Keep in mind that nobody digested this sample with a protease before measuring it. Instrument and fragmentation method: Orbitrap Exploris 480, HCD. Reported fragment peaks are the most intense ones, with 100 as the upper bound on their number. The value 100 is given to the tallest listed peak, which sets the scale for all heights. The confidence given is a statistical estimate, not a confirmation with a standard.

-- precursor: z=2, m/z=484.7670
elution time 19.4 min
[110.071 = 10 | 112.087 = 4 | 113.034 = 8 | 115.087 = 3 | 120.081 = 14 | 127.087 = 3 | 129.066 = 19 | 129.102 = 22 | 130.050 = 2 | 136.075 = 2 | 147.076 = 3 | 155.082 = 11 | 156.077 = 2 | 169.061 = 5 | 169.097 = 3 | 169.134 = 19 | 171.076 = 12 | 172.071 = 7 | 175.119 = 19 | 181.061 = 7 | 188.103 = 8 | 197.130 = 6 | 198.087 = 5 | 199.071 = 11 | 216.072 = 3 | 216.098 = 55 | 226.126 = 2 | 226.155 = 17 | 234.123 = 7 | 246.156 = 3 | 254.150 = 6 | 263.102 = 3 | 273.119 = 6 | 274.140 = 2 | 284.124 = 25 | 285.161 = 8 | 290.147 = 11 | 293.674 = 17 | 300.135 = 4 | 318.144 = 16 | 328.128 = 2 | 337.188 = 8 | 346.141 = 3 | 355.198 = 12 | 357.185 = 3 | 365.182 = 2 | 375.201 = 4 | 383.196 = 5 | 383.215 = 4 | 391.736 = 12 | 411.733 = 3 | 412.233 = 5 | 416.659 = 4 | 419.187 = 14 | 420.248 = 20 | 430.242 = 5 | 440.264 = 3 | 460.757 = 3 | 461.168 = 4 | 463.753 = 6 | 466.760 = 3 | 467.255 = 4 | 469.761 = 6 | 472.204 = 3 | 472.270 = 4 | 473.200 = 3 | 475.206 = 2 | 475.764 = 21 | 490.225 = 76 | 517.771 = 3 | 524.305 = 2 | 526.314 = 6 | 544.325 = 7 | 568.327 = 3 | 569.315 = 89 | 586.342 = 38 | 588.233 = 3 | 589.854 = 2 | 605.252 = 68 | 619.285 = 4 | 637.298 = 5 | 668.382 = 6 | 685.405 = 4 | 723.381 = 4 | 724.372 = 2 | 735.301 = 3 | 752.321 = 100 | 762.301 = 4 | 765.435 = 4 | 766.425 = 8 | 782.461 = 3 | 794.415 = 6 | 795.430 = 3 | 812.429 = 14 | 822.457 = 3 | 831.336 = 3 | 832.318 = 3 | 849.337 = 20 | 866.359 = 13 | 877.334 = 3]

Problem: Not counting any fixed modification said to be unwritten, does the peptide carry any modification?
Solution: Yes. To report: acetylation on the N-terminus.

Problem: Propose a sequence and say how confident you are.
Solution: [+42.0106]-SGPVPSRAR
Posterior probability: 99%

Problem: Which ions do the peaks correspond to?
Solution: R-NH3 immonium = 112.087, b1 = 130.050, b2-H2O = 169.061, y1 = 175.119, y2 = 246.156, int. GPV = 254.150, b3 = 284.124, y5-NH3++ = 285.161, y5++ = 293.674, a4 = 355.198, b4-H2O = 365.182, b4 = 383.196, y7++ = 391.736, y8-NH3++ = 411.733, int. PSRA = 412.233, y8++ = 420.248, int. VPSR = 440.264, p-H2O++ = 475.764, y5-H2O = 568.327, y5-NH3 = 569.315, y5 = 586.342, y6-NH3 = 668.382, y6 = 685.405, b7 = 723.381, y7-NH3 = 765.435, a8 = 766.425, y7 = 782.461, b8 = 794.415, y8-NH3 = 822.457

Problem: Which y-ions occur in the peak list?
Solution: y1, y2, y5, y6, y7 and y8.